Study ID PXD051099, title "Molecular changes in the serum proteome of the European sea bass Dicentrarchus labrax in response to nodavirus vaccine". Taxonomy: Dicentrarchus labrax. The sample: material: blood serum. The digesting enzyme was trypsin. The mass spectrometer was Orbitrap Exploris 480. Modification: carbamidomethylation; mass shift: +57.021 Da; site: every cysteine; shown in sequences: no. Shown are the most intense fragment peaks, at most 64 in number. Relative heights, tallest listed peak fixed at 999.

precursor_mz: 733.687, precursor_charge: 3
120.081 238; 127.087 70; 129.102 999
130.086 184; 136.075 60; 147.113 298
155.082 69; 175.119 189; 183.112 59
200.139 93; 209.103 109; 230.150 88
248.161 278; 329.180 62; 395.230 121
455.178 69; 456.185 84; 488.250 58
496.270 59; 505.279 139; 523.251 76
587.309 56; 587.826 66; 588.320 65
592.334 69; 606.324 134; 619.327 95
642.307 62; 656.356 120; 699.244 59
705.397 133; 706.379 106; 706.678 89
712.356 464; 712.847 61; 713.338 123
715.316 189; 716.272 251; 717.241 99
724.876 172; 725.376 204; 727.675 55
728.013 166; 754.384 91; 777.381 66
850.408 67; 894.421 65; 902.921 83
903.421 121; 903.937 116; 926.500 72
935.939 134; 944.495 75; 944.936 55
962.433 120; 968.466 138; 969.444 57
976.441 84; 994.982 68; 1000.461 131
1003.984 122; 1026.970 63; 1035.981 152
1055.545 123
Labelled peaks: imm(F) 120.081, y1-H2O 129.102, y1-NH3 130.086, y1 147.113, b2-NH3 183.112, b2 200.139, y2-H2O 230.150, y2 248.161, b3 329.180, y3 395.230, y4 496.270, y5-NH3 592.334, y10^2 619.327, y12^2 712.356, precursor-H2O^3 727.675, precursor-NH3^3 728.013, y14^2 850.408, b16-NH3^2 894.421, b16^2 902.921, b16^2 M+1 903.421, y16-CH4SO^2 903.937, y16^2 935.939, b9 962.433, y17-CH4SO^2 968.466, b17^2 976.441, y17^2 1000.461, y18-CH4SO^2 1003.984, b18^2 1026.970, y18^2 1035.981
Leading candidate: KAEGNFEADM[+15.9949]NNRPLTFTK, near certain
Elemental formula: C94H147N27O32S | Theoretical neutral mass: 2198.0426 Da | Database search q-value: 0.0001 | Observed mass: 2198.039 Da | Residues whose order the peaks leave open: G4-N5, F6-E7, A8-D9, M10-L15